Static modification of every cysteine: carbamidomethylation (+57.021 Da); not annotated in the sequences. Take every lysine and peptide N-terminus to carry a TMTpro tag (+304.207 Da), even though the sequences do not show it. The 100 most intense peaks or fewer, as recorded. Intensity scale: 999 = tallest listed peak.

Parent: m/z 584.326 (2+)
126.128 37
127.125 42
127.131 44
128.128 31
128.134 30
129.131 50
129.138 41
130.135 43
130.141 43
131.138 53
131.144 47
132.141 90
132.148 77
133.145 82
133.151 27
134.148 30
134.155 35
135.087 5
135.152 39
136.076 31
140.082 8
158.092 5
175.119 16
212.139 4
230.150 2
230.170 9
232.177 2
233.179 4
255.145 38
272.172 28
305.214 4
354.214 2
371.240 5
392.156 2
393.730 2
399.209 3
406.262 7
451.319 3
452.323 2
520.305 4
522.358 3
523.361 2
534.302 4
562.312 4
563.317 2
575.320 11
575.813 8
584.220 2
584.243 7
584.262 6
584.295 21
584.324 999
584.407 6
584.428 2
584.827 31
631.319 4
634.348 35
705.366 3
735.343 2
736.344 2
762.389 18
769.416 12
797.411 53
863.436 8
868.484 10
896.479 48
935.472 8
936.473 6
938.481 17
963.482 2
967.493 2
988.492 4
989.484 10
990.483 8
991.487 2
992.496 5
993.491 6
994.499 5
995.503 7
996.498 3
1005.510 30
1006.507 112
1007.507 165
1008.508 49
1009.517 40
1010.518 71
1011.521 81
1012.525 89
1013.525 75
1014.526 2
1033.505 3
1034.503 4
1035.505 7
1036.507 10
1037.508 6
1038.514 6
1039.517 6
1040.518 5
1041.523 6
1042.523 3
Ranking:
#1 TGGNYVPR, 0.99
Modified residues: only the fixed ones
Calculated monoisotopic mass: 1166.6369 Da
Bonds covered: 7 of 7
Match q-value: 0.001
Protein match: Tubulin beta-4A chain (Tubb4a, Q9D6F9)
Residues: 55-62
Observed mass: 1166.637 Da
Termini: one end was not made by the enzyme
Order not shown by the fragments: none
Fragment annotation: 126.128 reporter, 127.125 reporter, 127.131 reporter, 128.128 reporter, 128.134 reporter, 129.131 reporter, 129.138 reporter, 130.135 reporter, 130.141 reporter, 131.138 reporter, 131.144 reporter, 132.141 reporter, 132.148 reporter, 133.145 reporter, 133.151 reporter, 134.148 reporter, 134.155 reporter, 135.152 reporter, 136.076 Imm-Y, 158.092 y1-NH3, 175.119 y1, 255.145 y2-NH3, 272.172 y2, 305.214 cleaved tag, 354.214 y3-NH3, 371.240 y3, 392.156 int GGNY, 406.262 b1, 520.305 b3, 534.302 y4, 575.320 prec-H2O^2+, 575.813 prec-NH3^2+, 584.324 prec^2+, 584.827 prec^2+ iso1, 631.319 y5-NH3, 634.348 b4, 705.366 y6, 762.389 y7, 769.416 a5, 797.411 b5, 868.484 a6, 896.479 b6

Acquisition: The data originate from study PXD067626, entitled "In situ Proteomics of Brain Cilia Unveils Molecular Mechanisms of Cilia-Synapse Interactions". The biological source of the sample is Mus musculus. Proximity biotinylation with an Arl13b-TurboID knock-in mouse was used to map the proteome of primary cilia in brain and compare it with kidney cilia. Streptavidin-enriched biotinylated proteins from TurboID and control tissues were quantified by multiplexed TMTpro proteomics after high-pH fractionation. Sample conditions: extract: streptavidin-enriched biotinylated proteins; fraction: fraction 4. The sample was digested using trypsin. The fragmentation method was HCD.